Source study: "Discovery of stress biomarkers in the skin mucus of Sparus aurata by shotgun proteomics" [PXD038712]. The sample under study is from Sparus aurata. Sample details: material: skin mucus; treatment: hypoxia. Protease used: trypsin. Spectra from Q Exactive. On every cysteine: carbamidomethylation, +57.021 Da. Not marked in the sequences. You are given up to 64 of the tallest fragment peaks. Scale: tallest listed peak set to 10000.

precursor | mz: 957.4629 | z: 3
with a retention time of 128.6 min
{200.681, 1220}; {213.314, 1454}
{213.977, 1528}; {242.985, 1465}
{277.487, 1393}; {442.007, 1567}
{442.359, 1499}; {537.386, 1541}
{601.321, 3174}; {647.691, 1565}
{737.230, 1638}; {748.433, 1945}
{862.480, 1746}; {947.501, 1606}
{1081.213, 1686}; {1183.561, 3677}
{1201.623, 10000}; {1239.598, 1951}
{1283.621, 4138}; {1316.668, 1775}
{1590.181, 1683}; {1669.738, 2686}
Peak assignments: 748.433 [y6], 862.480 [y7 +N], 1201.623 [y11], 601.321 [y11^2], 1316.668 [y12 +D], 1239.598 [y22^2], 1669.738 [b15], 1183.561 [b22-NH3^2]
Match: TGFSLDNGELRNYSDPGNANFLEAIR
Confidence: 0.60